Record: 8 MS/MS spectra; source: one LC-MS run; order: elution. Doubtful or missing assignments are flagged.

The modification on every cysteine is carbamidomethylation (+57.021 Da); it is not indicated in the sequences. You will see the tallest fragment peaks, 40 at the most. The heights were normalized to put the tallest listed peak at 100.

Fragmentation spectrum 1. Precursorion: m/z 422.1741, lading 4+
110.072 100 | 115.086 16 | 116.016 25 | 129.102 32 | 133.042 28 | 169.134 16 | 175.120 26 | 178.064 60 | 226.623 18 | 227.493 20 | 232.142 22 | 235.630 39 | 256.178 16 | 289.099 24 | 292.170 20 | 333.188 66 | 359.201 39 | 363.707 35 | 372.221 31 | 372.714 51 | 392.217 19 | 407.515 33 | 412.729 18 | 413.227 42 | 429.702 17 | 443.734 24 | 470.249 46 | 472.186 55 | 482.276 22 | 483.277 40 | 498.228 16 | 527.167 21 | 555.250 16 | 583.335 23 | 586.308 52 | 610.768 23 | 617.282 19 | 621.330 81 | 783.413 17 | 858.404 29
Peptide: CQCQGGHCDLHTGR [confident, 99%]
Calculated mass: 1684.6617 Da | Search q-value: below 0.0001 | Protein match: Laminin subunit alpha-5 (LAMA5, A0A3Q1MA79) | Neutral mass: 1684.667 Da
Peak identities:
110.072 100 (immonium H) | 115.086 16 (?) | 116.016 25 (?) | 129.102 32 (?) | 133.042 28 (a1) | 169.134 16 (?) | 175.120 26 (y1) | 178.064 60 (?) | 226.623 18 (y4-H2O^2+) | 227.493 20 (?) | 232.142 22 (y2) | 235.630 39 (y4^2+) | 256.178 16 (?) | 289.099 24 (b2) | 292.170 20 (y5^2+) | 333.188 66 (y3) | 359.201 39 (?) | 363.707 35 (?) | 372.221 31 (?) | 372.714 51 (?) | 392.217 19 (?) | 407.515 33 (?) | 412.729 18 (?) | 413.227 42 (?) | 429.702 17 (y7^2+) | 443.734 24 (?) | 470.249 46 (y4) | 472.186 55 (?) | 482.276 22 (?) | 483.277 40 (?) | 498.228 16 (y8^2+) | 527.167 21 (?) | 555.250 16 (y10^2+) | 583.335 23 (y5) | 586.308 52 (?) | 610.768 23 (y11-NH3^2+) | 617.282 19 (?) | 621.330 81 (?) | 783.413 17 (?) | 858.404 29 (y7)

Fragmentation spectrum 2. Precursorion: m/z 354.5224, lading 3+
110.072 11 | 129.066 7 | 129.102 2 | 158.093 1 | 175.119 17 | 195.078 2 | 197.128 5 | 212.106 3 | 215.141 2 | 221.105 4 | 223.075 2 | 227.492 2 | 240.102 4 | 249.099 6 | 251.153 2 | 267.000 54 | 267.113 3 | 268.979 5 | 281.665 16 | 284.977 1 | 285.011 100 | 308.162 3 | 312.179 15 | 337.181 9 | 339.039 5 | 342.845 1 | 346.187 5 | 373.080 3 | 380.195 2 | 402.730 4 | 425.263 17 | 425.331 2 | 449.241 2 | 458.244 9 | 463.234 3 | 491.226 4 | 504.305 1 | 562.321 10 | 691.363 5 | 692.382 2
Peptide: EQIEHLHR [confident, 99%]
Calculated mass: 1060.5414 Da | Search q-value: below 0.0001 | Neutral mass: 1060.545 Da
Peak identities:
110.072 11 (immonium H) | 129.066 7 (?) | 129.102 2 (?) | 158.093 1 (y1-NH3) | 175.119 17 (y1) | 195.078 2 (?) | 197.128 5 (?) | 212.106 3 (?) | 215.141 2 (?) | 221.105 4 (?) | 223.075 2 (?) | 227.492 2 (?) | 240.102 4 (b2-H2O) | 249.099 6 (?) | 251.153 2 (?) | 267.000 54 (?) | 267.113 3 (?) | 268.979 5 (?) | 281.665 16 (y4^2+) | 284.977 1 (?) | 285.011 100 (?) | 308.162 3 (?) | 312.179 15 (y2) | 337.181 9 (y5-H2O^2+) | 339.039 5 (?) | 342.845 1 (?) | 346.187 5 (y5^2+) | 373.080 3 (?) | 380.195 2 (int(IEH)) | 402.730 4 (y6^2+) | 425.263 17 (y3) | 425.331 2 (?) | 449.241 2 (?) | 458.244 9 (y7-NH3^2+) | 463.234 3 (?) | 491.226 4 (?) | 504.305 1 (?) | 562.321 10 (y4) | 691.363 5 (y5) | 692.382 2 (?)

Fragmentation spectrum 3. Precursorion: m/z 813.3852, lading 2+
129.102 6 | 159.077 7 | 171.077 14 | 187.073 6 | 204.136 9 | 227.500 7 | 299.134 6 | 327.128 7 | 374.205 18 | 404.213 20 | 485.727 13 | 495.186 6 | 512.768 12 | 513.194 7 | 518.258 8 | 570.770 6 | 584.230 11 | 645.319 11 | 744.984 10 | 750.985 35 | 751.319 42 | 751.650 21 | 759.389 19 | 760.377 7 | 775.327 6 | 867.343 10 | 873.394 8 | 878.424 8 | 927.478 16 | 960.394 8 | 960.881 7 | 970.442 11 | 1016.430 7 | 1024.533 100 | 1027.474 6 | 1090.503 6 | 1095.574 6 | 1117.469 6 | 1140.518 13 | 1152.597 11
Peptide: EAGSEGAPPAPEEEKK [probable, 90%]
Calculated mass: 1624.7580 Da | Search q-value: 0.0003 | Protein match: Hypoxia up-regulated protein 1 (HYOU1, A0A3Q1MJM1) | Neutral mass: 1624.756 Da
Peak identities:
129.102 6 (y1-H2O) | 159.077 7 (?) | 171.077 14 (?) | 187.073 6 (?) | 204.136 9 (?) | 227.500 7 (?) | 299.134 6 (?) | 327.128 7 (b4-H2O) | 374.205 18 (?) | 404.213 20 (?) | 485.727 13 (?) | 495.186 6 (?) | 512.768 12 (y9^2+) | 513.194 7 (b6-H2O) | 518.258 8 (?) | 570.770 6 (?) | 584.230 11 (b7-H2O) | 645.319 11 (y5-NH3) | 744.984 10 (?) | 750.985 35 (?) | 751.319 42 (?) | 751.650 21 (?) | 759.389 19 (y6) | 760.377 7 (?) | 775.327 6 (?) | 867.343 10 (?) | 873.394 8 (?) | 878.424 8 (?) | 927.478 16 (y8) | 960.394 8 (?) | 960.881 7 (?) | 970.442 11 (?) | 1016.430 7 (?) | 1024.533 100 (y9) | 1027.474 6 (?) | 1090.503 6 (?) | 1095.574 6 (y10) | 1117.469 6 (?) | 1140.518 13 (?) | 1152.597 11 (y11)

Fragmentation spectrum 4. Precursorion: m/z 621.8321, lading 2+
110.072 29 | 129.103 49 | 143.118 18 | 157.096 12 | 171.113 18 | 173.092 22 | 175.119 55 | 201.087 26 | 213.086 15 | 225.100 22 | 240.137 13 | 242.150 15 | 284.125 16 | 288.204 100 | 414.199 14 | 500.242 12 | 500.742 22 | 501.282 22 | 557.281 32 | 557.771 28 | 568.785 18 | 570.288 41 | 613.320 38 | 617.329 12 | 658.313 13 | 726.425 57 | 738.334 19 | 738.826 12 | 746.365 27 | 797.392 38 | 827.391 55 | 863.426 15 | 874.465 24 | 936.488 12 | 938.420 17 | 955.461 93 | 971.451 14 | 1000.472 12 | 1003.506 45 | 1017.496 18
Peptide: RVAEQAANDLR [possible, 60%]
Neutral mass: 1241.650 Da
Peak identities:
110.072 29 (?) | 129.103 49 (?) | 143.118 18 (?) | 157.096 12 (?) | 171.113 18 (?) | 173.092 22 (?) | 175.119 55 (y1) | 201.087 26 (?) | 213.086 15 (?) | 225.100 22 (?) | 240.137 13 (?) | 242.150 15 (?) | 284.125 16 (?) | 288.204 100 (y2) | 414.199 14 (int(ANDL)) | 500.242 12 (y4-NH3) | 500.742 22 (?) | 501.282 22 (?) | 557.281 32 (?) | 557.771 28 (?) | 568.785 18 (?) | 570.288 41 (y5-H2O) | 613.320 38 (precursor-NH3^2+) | 617.329 12 (?) | 658.313 13 (?) | 726.425 57 (?) | 738.334 19 (?) | 738.826 12 (?) | 746.365 27 (?) | 797.392 38 (?) | 827.391 55 (?) | 863.426 15 (?) | 874.465 24 (?) | 936.488 12 (?) | 938.420 17 (b9-NH3) | 955.461 93 (b9) | 971.451 14 (?) | 1000.472 12 (?) | 1003.506 45 (?) | 1017.496 18 (?)

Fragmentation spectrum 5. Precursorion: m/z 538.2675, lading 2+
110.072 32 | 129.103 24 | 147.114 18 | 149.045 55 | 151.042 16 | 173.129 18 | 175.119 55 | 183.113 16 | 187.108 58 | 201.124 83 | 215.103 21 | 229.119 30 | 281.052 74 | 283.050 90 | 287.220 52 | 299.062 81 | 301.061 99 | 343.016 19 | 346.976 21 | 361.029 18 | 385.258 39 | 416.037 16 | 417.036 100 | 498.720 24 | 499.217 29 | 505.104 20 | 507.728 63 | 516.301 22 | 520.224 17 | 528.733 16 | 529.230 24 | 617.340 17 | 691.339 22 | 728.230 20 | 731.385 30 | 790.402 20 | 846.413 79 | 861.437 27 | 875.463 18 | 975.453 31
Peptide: VEDNTMPIR picked at isotope +1 [probable, 90%]
Calculated mass: 1073.5175 Da | Neutral mass: 1074.520 Da (M+1 peak)
Peak identities:
110.072 32 (?) | 129.103 24 (?) | 147.114 18 (?) | 149.045 55 (?) | 151.042 16 (?) | 173.129 18 (?) | 175.119 55 (y1) | 183.113 16 (?) | 187.108 58 (?) | 201.124 83 (a2) | 215.103 21 (?) | 229.119 30 (b2) | 281.052 74 (?) | 283.050 90 (?) | 287.220 52 (?) | 299.062 81 (?) | 301.061 99 (?) | 343.016 19 (?) | 346.976 21 (?) | 361.029 18 (?) | 385.258 39 (y3) | 416.037 16 (?) | 417.036 100 (?) | 498.720 24 (?) | 499.217 29 (?) | 505.104 20 (?) | 507.728 63 (?) | 516.301 22 (y4) | 520.224 17 (?) | 528.733 16 (?) | 529.230 24 (?) | 617.340 17 (y5) | 691.339 22 (?) | 728.230 20 (?) | 731.385 30 (y6) | 790.402 20 (?) | 846.413 79 (y7) | 861.437 27 (?) | 875.463 18 (?) | 975.453 31 (y8)

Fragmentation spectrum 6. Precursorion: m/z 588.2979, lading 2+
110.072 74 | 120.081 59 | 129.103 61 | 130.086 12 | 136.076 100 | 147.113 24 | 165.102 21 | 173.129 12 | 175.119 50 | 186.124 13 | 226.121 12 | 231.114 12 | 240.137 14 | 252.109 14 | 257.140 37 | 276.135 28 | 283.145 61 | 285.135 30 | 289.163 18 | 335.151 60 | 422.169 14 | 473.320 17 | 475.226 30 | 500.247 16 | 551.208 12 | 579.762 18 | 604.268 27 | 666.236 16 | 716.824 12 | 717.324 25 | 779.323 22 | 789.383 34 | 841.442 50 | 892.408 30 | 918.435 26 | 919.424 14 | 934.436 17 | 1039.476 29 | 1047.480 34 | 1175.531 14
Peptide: LRDDLLDCR [probable, 90%]
Calculated mass: 1174.5765 Da | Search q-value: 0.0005 | Protein match: Elastin microfibril interfacer 3 (EMILIN3, F1N2E4) | Neutral mass: 1174.581 Da
Peak identities:
110.072 74 (?) | 120.081 59 (?) | 129.103 61 (?) | 130.086 12 (?) | 136.076 100 (?) | 147.113 24 (?) | 165.102 21 (?) | 173.129 12 (?) | 175.119 50 (y1) | 186.124 13 (?) | 226.121 12 (?) | 231.114 12 (?) | 240.137 14 (?) | 252.109 14 (?) | 257.140 37 (?) | 276.135 28 (?) | 283.145 61 (?) | 285.135 30 (?) | 289.163 18 (?) | 335.151 60 (y2) | 422.169 14 (?) | 473.320 17 (?) | 475.226 30 (?) | 500.247 16 (b4) | 551.208 12 (?) | 579.762 18 (?) | 604.268 27 (?) | 666.236 16 (?) | 716.824 12 (?) | 717.324 25 (?) | 779.323 22 (?) | 789.383 34 (?) | 841.442 50 (b7) | 892.408 30 (?) | 918.435 26 (?) | 919.424 14 (?) | 934.436 17 (?) | 1039.476 29 (?) | 1047.480 34 (?) | 1175.531 14 (?)
Another precursor seems to contribute: HFILDECDK [z=2] - y1 147.113, b2 285.135, y3 422.169, y5 666.236, y6 779.323, y7 892.408, y8 1039.476

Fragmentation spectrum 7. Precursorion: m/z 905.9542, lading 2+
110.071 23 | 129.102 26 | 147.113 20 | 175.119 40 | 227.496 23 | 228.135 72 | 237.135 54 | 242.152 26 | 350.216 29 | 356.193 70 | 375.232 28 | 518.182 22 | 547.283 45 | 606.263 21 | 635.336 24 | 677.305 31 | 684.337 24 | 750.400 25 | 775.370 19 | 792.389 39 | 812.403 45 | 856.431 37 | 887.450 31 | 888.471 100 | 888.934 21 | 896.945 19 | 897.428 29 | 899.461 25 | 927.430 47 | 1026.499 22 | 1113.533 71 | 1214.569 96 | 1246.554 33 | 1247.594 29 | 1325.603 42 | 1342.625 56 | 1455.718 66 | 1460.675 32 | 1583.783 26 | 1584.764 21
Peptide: VQQLQTSVDQHGDSLR [confident, 99%]
Calculated mass: 1809.8969 Da | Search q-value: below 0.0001 | Protein match: KRT4 protein (KRT4, A4IFP2) | Neutral mass: 1809.894 Da
Peak identities:
110.071 23 (immonium H) | 129.102 26 (?) | 147.113 20 (?) | 175.119 40 (y1) | 227.496 23 (?) | 228.135 72 (b2) | 237.135 54 (?) | 242.152 26 (int(QL)) | 350.216 29 (?) | 356.193 70 (b3) | 375.232 28 (y3) | 518.182 22 (?) | 547.283 45 (y5) | 606.263 21 (?) | 635.336 24 (?) | 677.305 31 (?) | 684.337 24 (y6) | 750.400 25 (?) | 775.370 19 (?) | 792.389 39 (y14^2+) | 812.403 45 (y7) | 856.431 37 (y15^2+) | 887.450 31 (?) | 888.471 100 (?) | 888.934 21 (?) | 896.945 19 (precursor-H2O^2+) | 897.428 29 (?) | 899.461 25 (?) | 927.430 47 (y8) | 1026.499 22 (y9) | 1113.533 71 (y10) | 1214.569 96 (y11) | 1246.554 33 (?) | 1247.594 29 (b11-NH3) | 1325.603 42 (y12-NH3) | 1342.625 56 (y12) | 1455.718 66 (y13) | 1460.675 32 (?) | 1583.783 26 (y14) | 1584.764 21 (?)

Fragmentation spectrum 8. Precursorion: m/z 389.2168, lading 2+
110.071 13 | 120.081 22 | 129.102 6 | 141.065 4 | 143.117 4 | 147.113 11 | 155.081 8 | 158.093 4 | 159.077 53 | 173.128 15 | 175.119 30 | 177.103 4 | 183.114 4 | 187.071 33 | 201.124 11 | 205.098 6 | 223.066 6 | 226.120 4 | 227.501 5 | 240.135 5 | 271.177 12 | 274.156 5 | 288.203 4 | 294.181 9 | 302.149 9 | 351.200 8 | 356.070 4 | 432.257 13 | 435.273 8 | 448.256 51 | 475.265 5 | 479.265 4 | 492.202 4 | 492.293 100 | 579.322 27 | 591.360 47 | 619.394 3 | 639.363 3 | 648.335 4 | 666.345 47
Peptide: DAVGFLR [confident, 99%]
Calculated mass: 776.4181 Da | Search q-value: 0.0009 | Protein match: Epidermal growth factor receptor kinase substrate 8-like protein 2 (EPS8L2, G5E5T1) | Neutral mass: 776.419 Da
Peak identities:
110.071 13 (?) | 120.081 22 (immonium F) | 129.102 6 (?) | 141.065 4 (?) | 143.117 4 (?) | 147.113 11 (?) | 155.081 8 (?) | 158.093 4 (y1-NH3) | 159.077 53 (a2) | 173.128 15 (?) | 175.119 30 (y1) | 177.103 4 (int(GF-CO)) | 183.114 4 (?) | 187.071 33 (b2) | 201.124 11 (?) | 205.098 6 (int(GF)) | 223.066 6 (?) | 226.120 4 (?) | 227.501 5 (?) | 240.135 5 (?) | 271.177 12 (y2-NH3) | 274.156 5 (?) | 288.203 4 (y2) | 294.181 9 (?) | 302.149 9 (?) | 351.200 8 (?) | 356.070 4 (?) | 432.257 13 (?) | 435.273 8 (y3) | 448.256 51 (?) | 475.265 5 (y4-NH3) | 479.265 4 (?) | 492.202 4 (?) | 492.293 100 (y4) | 579.322 27 (?) | 591.360 47 (y5) | 619.394 3 (?) | 639.363 3 (?) | 648.335 4 (?) | 666.345 47 (?)

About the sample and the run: Sample organism: Bos taurus. Experimental condition: strain: Holstein; material: rumen epithelium. Digestion enzyme: trypsin. Mass spectrometer Q Exactive HF, fragmentation HCD.